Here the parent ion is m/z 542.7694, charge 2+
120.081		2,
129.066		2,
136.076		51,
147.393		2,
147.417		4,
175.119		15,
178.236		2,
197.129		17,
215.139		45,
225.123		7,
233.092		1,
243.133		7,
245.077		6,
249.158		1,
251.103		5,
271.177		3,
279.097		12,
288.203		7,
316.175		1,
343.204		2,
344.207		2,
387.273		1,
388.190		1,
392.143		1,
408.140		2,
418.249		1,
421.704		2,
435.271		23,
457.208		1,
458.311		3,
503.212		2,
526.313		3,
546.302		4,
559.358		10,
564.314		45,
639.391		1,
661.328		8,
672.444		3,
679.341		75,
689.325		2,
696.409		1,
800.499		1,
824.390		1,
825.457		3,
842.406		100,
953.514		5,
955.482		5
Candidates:
1) ELYDEFIR | 0.99
Error: +0.5 ppm | Explained intensity: 86% | From protein: U3 small nucleolar RNA-associated protein 6 homolog (LOC113497239, A0A7E5VWM0) | Residues whose order the peaks leave open: none
Assigned peaks:
imm. F 120.081
imm. Y 136.076
y1 175.119
a2 215.139
b2-H2O 225.123
b2 243.133
internal DE 245.077
internal YD-CO 251.103
y2-NH3 271.177
internal YD 279.097
y2 288.203
b3-H2O 388.190
internal DEF 392.143
internal YDE 408.140
y3-NH3 418.249
y6^2+ 421.704
y3 435.271
b4-H2O 503.212
y4-H2O 546.302
y4 564.314
y5-H2O 661.328
y5 679.341
y6-H2O 824.390
y6 842.406
y7 955.482

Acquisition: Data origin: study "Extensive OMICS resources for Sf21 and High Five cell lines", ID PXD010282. The study covers Spodoptera frugiperda and Trichoplusia ni. Conditions of this sample: strain: High Five; material: cells; extract: tryptic peptides, high pH reversed-phase prefractionated; method: MaxQuant Andromeda peak list, HCD FTMS. The enzyme used for digestion was trypsin. Where isotope peaks gave a fragment's charge, it was converted to its singly charged m/z.